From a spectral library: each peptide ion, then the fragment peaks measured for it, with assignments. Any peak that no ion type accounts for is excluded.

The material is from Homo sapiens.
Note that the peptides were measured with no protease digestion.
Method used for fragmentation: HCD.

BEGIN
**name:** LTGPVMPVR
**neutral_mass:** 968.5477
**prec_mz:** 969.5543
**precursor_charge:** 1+
mass/charge RelativeIntensity assignment
175.119 100 y1
215.140 19 b2
254.150 42 internal GPV
355.200 51 internal TGPV
371.242 68 y3
440.290 48 a5
450.271 24 b5-H2O
468.287 27 b5
485.256 62 y4-NH3
502.282 22 y4
581.316 46 b6-H2O
599.326 60 b6
681.371 28 y6-NH3
698.398 33 y6
738.402 33 y7-NH3
755.424 43 y7
951.555 89 prec-H2O
952.533 80 prec-NH3
END
Reliability: 0.99

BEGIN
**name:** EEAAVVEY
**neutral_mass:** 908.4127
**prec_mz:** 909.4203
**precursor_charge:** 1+
mass/charge RelativeIntensity assignment
259.092 53 b2
330.131 100 b3
383.159 78 b4-H2O
401.169 83 b4
472.244 38 a5
500.235 72 b5
651.338 34 y6
END
Reliability: 0.98

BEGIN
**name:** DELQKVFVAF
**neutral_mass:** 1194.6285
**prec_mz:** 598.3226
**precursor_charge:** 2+
mass/charge RelativeIntensity assignment
120.081 65 Imm-F
166.086 100 y1
217.082 33 a2
237.123 44 y2
245.077 49 b2
346.214 14 internal VFV
358.161 16 b3
474.307 12 internal KVFV
486.220 13 b4
710.421 9 y6
713.380 29 b6
860.451 38 b7
959.517 16 b8
END
Reliability: 0.99

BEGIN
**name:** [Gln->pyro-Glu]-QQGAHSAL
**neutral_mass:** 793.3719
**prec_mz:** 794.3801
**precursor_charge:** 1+
mass/charge RelativeIntensity assignment
110.071 56 Imm-H
181.108 2 internal AH-CO
209.104 5 internal AH
225.099 22 internal HS
240.098 4 b2
296.137 6 internal AHS
297.118 18 b3
340.162 3 a4
368.156 4 b4
409.220 13 y4-H2O
427.231 30 y4
477.221 67 a5
480.263 4 y5-H2O
505.215 100 b5
555.292 4 y6
564.248 22 a6
574.240 28 b6-H2O
592.248 63 b6
635.287 8 a7
645.274 30 b7-H2O
663.283 28 b7
776.366 37 prec-H2O
END
Reliability: 0.99

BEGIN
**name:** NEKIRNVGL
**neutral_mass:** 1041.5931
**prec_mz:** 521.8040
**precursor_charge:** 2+
mass/charge RelativeIntensity assignment
189.123 18 y2
216.097 53 a2
226.082 16 b2-H2O
244.093 38 b2
378.213 20 b6++
400.263 46 y7++
427.744 11 b7++
456.266 14 y8-NH3++
464.782 20 y8++
485.272 11 b4
513.292 59 prec-NH3++
558.338 57 y5
671.420 100 y6
755.414 13 b6
799.515 97 y7
894.473 13 b8-NH3
END
Reliability: 0.99